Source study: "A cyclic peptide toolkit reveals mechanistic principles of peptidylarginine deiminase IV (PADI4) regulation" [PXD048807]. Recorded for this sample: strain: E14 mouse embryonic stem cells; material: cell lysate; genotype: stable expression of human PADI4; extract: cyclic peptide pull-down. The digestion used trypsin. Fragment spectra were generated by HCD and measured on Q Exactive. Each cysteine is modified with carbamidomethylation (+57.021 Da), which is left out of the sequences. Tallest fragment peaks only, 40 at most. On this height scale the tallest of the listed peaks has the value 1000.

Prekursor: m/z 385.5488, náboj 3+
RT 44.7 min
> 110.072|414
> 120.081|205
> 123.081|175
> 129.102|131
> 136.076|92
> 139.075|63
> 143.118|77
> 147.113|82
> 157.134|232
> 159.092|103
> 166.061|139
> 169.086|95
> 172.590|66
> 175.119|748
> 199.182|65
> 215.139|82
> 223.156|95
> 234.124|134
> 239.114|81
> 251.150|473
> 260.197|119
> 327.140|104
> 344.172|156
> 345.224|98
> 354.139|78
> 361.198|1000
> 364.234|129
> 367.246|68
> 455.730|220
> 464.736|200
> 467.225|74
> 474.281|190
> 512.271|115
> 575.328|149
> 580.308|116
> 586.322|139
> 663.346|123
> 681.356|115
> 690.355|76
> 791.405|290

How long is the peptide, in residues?
Peptide length = 9 residues.

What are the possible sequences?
{"ILHTDTIWR": "confident"}

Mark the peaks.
{"110.072": "Imm-H", "159.092": "Imm-W", "172.590": "y2-NH3++", "175.119": "y1", "199.182": "a2", "215.139": "int. TI", "223.156": "int. LH-CO", "239.114": "int. HT", "251.150": "int. LH", "344.172": "y2-NH3", "354.139": "int. HTD", "361.198": "y2", "364.234": "b3", "455.730": "y7-H2O++", "464.736": "y7++", "467.225": "int. LHTD", "474.281": "y3", "512.271": "y8-H2O++", "575.328": "y4", "580.308": "b5", "663.346": "b6-H2O", "681.356": "b6", "690.355": "y5", "791.405": "y6"}